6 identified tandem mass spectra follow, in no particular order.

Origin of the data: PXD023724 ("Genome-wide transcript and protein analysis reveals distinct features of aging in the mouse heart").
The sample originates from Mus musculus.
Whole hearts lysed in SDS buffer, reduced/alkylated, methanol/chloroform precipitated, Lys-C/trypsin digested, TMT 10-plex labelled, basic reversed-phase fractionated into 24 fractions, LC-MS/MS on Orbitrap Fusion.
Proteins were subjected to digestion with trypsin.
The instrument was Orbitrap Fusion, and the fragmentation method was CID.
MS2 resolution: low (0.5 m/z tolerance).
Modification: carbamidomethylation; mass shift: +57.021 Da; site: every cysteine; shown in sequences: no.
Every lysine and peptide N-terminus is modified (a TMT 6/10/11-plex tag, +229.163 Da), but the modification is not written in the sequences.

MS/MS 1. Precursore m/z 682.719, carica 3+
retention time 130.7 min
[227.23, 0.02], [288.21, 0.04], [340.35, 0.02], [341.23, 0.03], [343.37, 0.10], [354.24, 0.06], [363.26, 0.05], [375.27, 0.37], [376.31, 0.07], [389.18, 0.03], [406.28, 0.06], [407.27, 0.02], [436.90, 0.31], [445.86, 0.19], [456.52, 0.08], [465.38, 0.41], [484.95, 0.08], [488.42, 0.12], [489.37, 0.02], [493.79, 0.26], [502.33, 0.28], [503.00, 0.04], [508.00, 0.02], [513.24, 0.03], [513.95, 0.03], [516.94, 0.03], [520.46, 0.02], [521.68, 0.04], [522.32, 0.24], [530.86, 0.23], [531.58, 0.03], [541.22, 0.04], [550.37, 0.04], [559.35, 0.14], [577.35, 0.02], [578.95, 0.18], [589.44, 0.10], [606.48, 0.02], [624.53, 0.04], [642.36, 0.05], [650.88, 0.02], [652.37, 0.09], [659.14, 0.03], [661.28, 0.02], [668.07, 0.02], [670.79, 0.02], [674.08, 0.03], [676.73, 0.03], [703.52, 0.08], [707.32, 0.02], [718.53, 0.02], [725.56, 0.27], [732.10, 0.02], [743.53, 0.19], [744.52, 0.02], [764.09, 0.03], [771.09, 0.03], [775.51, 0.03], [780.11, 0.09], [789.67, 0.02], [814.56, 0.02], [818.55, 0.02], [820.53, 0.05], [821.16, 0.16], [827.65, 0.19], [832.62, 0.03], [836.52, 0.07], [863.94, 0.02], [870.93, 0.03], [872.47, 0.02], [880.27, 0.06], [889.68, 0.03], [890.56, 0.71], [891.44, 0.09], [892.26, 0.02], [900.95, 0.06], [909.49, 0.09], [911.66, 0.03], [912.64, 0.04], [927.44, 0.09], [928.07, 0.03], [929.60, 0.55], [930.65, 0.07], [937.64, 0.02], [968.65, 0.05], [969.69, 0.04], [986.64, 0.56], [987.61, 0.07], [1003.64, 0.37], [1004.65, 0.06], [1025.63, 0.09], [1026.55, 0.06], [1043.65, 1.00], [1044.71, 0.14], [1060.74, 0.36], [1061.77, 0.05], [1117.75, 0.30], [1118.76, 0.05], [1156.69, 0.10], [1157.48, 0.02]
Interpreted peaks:
y2 +LR: 288.21
y3 +S: 375.27
y4 +L: 488.42
y5 +T: 589.44
y6 +N: 703.52
y7 +E: 832.62
y8 +P: 929.60
y8²⁺: 465.38
y9 +G: 986.64
y9²⁺: 493.79
y10 +G: 1043.65
y11 +I: 1156.69
y11²⁺: 578.95
y12²⁺ +F: 652.37
b1 +L: 343.37
b5: 743.53
b6 +F: 890.56
b6²⁺: 445.86
b7 +I: 1003.64
b8 +G: 1060.74
b8²⁺: 530.86
b9 +G: 1117.75
b9²⁺: 559.35
b13²⁺: 780.11
b14²⁺ +L: 836.52
y7-H2O: 814.56
y8-H2O²⁺: 456.52
y9-H2O: 968.65
y9-H2O²⁺: 484.95
y10-H2O: 1025.63
b4-H2O: 624.53
b5-H2O: 725.56
b14-H2O²⁺: 827.65
y3 13C: 376.31
y4 13C: 489.37
b6 13C: 891.44
y8 13C: 930.65
y9-H2O 13C: 969.69
y9 13C: 987.61
b7 13C: 1004.65
y10-H2O 13C: 1026.55
y10 13C: 1044.71
b8 13C: 1061.77
b9 13C: 1118.76
Candidate: LPTTTFIGGPENTLSLR (confidence 0.99)
Molecular formula: C89[13C]4H153N22[15N]O28; Organism: Mus musculus; Measured neutral mass: 2045.135 Da; Residues whose order the peaks leave open: P2-T5, L16-R17

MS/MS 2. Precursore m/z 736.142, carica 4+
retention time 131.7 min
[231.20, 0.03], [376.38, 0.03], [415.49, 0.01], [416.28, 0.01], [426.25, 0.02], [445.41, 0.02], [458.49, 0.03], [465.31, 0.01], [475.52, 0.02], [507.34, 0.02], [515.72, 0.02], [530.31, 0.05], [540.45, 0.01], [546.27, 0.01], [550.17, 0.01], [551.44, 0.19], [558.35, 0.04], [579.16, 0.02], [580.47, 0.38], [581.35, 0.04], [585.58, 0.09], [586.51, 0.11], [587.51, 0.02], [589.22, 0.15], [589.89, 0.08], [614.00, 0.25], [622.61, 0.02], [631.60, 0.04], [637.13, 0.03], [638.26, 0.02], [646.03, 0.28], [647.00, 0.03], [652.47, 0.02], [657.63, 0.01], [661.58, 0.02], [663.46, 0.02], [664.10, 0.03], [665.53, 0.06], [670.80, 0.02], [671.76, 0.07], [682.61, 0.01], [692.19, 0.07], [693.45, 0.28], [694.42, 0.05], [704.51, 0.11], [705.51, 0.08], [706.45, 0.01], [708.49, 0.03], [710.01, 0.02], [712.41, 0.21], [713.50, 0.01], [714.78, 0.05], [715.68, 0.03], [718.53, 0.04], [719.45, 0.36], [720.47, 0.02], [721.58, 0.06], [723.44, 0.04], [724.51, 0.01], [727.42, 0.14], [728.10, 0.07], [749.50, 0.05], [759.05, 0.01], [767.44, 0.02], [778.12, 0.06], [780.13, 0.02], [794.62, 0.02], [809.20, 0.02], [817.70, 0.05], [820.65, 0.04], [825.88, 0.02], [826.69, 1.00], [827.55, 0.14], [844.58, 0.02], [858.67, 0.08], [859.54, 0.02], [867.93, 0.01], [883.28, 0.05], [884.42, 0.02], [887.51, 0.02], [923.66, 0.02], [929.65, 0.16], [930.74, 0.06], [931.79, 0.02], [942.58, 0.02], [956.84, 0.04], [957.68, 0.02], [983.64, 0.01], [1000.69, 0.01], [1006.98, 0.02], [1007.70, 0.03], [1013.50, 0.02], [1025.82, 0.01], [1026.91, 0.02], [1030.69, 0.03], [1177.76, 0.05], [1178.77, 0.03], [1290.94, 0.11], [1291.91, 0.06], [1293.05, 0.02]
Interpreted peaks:
y1 +K: 376.38
y8²⁺: 585.58
y9²⁺ +G: 614.00
y12²⁺ +DGV: 749.50
y13²⁺ +G: 778.12
y14²⁺ +P: 826.69
y14³⁺: 551.44
y15²⁺ +L: 883.28
y15³⁺: 589.22
y16²⁺ +M[+15.9949]: 956.84
b4: 586.51
b7 +FPV: 929.65
b8 +T: 1030.69
b9 +M[+15.9949]: 1177.76
b10 +L: 1290.94
b10²⁺: 646.03
b14²⁺: 809.20
b15²⁺ +V: 858.67
y4-H2O: 665.53
b4 13C: 587.51
b7 13C: 930.74
b10 13C: 1291.91
Candidate: VEGAFPVTM[+15.9949]LPGDGVGPELM[+15.9949]HAVK (confidence 0.99)
Molecular formula: C126[13C]8H215N29[15N]2O38S2; Organism: Mus musculus; Measured neutral mass: 2940.539 Da; Residues whose order the peaks leave open: V1-A4, F5-V7, D13-G14, P17-V23

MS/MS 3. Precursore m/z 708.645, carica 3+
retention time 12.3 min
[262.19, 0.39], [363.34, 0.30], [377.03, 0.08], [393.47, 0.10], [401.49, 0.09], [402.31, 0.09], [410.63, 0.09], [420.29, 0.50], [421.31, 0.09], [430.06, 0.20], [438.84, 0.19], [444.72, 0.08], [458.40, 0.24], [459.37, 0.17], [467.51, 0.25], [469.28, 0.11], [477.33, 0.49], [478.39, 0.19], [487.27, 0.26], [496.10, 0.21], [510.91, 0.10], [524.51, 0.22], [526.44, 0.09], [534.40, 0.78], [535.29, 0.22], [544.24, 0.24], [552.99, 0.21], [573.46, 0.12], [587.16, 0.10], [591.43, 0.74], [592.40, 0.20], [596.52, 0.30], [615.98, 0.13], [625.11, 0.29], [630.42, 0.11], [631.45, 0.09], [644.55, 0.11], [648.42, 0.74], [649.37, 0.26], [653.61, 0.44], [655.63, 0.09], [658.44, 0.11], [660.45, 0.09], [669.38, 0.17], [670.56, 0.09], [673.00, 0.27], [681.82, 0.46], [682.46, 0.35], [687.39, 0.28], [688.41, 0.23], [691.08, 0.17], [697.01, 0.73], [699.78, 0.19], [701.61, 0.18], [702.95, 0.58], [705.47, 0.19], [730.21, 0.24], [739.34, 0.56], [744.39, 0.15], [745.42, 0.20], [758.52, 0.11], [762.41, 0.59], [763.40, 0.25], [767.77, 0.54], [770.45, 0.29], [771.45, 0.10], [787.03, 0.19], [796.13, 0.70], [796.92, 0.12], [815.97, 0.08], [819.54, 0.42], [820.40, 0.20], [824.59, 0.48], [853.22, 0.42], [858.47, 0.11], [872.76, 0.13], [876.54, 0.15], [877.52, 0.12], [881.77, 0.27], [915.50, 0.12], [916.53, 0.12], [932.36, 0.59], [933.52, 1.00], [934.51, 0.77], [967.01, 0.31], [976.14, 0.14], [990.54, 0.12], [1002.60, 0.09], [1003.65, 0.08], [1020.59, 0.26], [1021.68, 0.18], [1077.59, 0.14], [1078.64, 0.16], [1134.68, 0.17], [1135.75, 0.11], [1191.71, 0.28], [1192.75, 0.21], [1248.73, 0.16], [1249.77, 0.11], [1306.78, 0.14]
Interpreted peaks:
y2 +SR: 262.19
y3 +T: 363.34
y4 +G: 420.29
y5 +G: 477.33
y6 +G: 534.40
y7 +G: 591.43
y8 +G: 648.42
y9 +G: 705.47
y10 +G: 762.41
y11 +G: 819.54
y12 +G: 876.54
y12²⁺: 438.84
y14 +GG: 990.54
y14²⁺: 496.10
y15²⁺ +G: 524.51
y16²⁺ +G: 552.99
y17²⁺ +S: 596.52
b3 +YEM[+15.9949]: 669.38
b4 +T: 770.45
b6 +YS: 1020.59
b7 +G: 1077.59
b8 +G: 1134.68
b10 +GG: 1248.73
b11²⁺ +G: 653.61
b12²⁺ +G: 681.82
b15²⁺ +GGG: 767.77
b16²⁺ +G: 796.13
b17²⁺ +G: 824.59
b18²⁺ +G: 853.22
b20²⁺ +GT: 932.36
y4-H2O: 402.31
y8-H2O: 630.42
y9-H2O: 687.39
y10-H2O: 744.39
y10-NH3: 745.42
b11-H2O²⁺: 644.55
b5-H2O or y13-H2O: 915.50
y13 or b5: 933.52
b9 or y17: 1191.71
precursor-H2O³⁺: 702.95
y4 13C: 421.31
y5 13C: 478.39
y6 13C: 535.29
y7 13C: 592.40
y8 13C: 649.37
b3 13C: 670.56
y10 13C: 763.40
b4 13C: 771.45
y11 13C: 820.40
b6 13C: 1021.68
b8 13C: 1135.75
b10 13C: 1249.77
Candidate: YEM[+15.9949]TYSGGGGGGGGGGGGGTSR (confidence 0.99)
Molecular formula: C82[13C]4H131N26[15N]O34S; Organism: Mus musculus; Measured neutral mass: 2122.913 Da; Residues whose order the peaks leave open: Y1-M3, S21-R22

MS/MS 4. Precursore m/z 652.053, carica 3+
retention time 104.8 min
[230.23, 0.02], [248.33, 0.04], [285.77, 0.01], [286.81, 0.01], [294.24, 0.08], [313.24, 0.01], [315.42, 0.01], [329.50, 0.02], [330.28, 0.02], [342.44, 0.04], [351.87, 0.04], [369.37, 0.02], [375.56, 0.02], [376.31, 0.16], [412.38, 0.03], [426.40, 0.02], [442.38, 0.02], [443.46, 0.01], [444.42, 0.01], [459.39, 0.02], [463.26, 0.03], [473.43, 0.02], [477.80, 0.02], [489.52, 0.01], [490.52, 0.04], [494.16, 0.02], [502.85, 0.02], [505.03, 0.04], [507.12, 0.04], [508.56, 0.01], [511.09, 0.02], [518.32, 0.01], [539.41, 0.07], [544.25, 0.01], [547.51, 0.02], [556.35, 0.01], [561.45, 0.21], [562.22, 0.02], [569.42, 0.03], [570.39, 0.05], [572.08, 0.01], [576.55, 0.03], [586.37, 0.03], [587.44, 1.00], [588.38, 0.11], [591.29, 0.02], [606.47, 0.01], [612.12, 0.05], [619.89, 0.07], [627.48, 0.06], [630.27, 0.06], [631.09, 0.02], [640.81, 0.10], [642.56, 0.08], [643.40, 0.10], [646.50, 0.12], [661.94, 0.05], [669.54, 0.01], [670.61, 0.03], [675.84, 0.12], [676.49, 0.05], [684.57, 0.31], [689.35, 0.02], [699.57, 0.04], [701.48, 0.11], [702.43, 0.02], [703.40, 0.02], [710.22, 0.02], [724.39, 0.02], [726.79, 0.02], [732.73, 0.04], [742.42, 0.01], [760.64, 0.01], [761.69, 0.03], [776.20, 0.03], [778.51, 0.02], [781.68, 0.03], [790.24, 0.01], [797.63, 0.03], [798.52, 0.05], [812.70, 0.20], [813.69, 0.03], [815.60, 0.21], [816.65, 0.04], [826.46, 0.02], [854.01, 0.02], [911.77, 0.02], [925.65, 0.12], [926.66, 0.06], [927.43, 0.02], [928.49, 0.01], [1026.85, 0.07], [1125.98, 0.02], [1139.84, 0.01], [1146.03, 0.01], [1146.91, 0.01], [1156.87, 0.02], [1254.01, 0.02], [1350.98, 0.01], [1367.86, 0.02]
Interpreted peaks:
y1 +K: 376.31
y2 +N: 490.52
y3 +P: 587.44
y3²⁺: 294.24
y4 +N: 701.48
y5 +N: 815.60
b4: 642.56
b5 +G: 699.57
b6 +I: 812.70
b7 +L: 925.65
b8 +T: 1026.85
b10 +LN: 1254.01
b10²⁺: 627.48
b11²⁺ +N: 684.57
y2-NH3: 473.43
y3-H2O: 569.42
y5-H2O: 797.63
y5-NH3: 798.52
b9-H2O²⁺: 561.45
b11-H2O²⁺: 675.84
a1: 330.28
precursor-H2O³⁺: 646.50
y3 13C: 588.38
y4 13C: 702.43
b6 13C: 813.69
y5 13C: 816.65
b7 13C: 926.66
Candidate: QNGIGILTLNNPNK (confidence 0.99)
Molecular formula: C80[13C]8H150N22[15N]2O25; Organism: Mus musculus; Measured neutral mass: 1953.137 Da; Residues whose order the peaks leave open: Q1-I4

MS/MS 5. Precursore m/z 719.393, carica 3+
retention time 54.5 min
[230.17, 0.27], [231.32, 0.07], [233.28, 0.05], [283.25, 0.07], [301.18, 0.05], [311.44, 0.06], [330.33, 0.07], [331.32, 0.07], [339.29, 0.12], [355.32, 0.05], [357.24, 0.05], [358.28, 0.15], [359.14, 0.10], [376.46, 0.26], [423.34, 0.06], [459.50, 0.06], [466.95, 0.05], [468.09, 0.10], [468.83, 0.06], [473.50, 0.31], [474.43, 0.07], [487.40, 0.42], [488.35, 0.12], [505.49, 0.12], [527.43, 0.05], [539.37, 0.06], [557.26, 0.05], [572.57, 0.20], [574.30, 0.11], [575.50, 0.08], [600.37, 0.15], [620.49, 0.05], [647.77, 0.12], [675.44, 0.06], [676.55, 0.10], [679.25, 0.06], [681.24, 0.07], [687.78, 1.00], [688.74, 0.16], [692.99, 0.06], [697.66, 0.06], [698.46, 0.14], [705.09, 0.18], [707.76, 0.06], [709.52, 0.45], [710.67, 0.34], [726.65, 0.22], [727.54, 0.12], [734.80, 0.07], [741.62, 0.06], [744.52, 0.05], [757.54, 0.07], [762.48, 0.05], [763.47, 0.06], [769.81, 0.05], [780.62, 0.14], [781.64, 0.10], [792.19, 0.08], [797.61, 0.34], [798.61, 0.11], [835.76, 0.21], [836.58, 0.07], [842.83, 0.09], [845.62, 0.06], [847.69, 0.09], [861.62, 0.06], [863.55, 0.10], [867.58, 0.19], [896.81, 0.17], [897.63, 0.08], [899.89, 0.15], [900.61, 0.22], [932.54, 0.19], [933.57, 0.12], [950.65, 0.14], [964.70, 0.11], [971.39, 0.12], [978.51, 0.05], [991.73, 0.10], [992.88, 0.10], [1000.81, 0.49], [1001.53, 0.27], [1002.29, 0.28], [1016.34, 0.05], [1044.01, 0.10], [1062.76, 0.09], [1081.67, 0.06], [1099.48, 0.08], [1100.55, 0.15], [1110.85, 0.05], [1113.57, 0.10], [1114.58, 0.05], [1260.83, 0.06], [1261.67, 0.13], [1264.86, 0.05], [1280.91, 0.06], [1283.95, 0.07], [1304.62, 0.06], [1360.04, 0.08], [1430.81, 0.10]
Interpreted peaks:
y1 +K: 376.46
y2 +P: 473.50
y4 +PR: 726.65
y5 +A: 797.61
y6 +V: 896.81
y9²⁺ +SYF: 647.77
y11²⁺ +ST: 741.62
y12²⁺ +T: 792.19
y13²⁺ +S: 835.76
b1 +Q: 358.28
b2 +E: 487.40
b3 +S: 574.30
b4 +T: 675.44
b5 +S: 762.48
b6 +T: 863.55
b7 +S: 950.65
b8 +Y: 1113.57
b9 +F: 1260.83
b11 +VA: 1430.81
b13²⁺ +PR: 842.83
y4-NH3: 709.52
y5-NH3: 780.62
b5-H2O: 744.52
b6-H2O: 845.62
b7-H2O²⁺: 466.95
a1: 330.33
a2: 459.50
y2 13C: 474.43
b2 13C: 488.35
y4 13C: 727.54
y5 13C: 798.61
y6 13C: 897.63
b8 13C: 1114.58
Candidate: QESTSTSYFVAPRPK (confidence 0.99)
Molecular formula: C91[13C]8H156N22[15N]2O29; Organism: Mus musculus; Measured neutral mass: 2155.157 Da; Residues whose order the peaks leave open: P12-R13

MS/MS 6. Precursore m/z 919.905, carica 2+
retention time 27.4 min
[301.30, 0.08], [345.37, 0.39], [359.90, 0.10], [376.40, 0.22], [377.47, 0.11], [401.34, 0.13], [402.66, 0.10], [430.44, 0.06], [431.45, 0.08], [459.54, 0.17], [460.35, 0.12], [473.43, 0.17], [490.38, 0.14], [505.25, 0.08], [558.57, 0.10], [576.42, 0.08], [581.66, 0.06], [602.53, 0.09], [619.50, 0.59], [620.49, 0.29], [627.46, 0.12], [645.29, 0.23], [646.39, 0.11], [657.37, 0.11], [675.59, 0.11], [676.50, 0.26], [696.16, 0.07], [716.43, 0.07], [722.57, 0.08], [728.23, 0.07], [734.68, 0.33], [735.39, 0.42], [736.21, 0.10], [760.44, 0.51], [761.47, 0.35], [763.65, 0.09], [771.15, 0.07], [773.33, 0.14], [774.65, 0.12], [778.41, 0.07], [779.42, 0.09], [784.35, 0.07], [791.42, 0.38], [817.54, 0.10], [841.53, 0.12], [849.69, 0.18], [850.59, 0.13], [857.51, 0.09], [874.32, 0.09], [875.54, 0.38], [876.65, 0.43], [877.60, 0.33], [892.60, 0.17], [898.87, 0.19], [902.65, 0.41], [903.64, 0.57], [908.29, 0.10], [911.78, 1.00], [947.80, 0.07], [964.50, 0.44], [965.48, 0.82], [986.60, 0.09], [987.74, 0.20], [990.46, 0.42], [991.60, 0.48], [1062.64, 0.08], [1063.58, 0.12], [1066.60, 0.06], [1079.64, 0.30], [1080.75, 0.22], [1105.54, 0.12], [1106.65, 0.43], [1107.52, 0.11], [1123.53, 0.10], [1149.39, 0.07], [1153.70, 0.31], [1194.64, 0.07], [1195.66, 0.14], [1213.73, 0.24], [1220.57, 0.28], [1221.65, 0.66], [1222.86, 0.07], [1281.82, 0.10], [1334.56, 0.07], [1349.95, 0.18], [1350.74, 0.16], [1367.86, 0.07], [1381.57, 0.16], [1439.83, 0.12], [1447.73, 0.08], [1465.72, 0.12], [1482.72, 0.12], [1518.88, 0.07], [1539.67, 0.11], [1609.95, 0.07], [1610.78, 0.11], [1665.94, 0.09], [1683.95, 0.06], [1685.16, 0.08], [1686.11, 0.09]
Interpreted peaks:
y1 +K: 376.40
y2 +N: 490.38
y3 +E: 619.50
y4 +D: 734.68
y6 +DD: 964.50
y7 +D: 1079.64
y8 +D: 1194.64
b1 +D: 345.37
b4 +NWD: 760.44
b5 +D: 875.54
b6 +D: 990.46
b7 +D: 1105.54
b8 +D: 1220.57
y2-NH3: 473.43
y3-NH3: 602.53
y4-H2O: 716.43
y7-NH3: 1062.64
b3-H2O: 627.46
b5-H2O: 857.51
a2: 431.45
y3 13C: 620.49
y7 13C: 1080.75
Candidate: DNWDDDDDENK (confidence 0.99)
Molecular formula: C70[13C]8H113N17[15N]2O32; Measured neutral mass: 1837.795 Da; Residues whose order the peaks leave open: N2-W3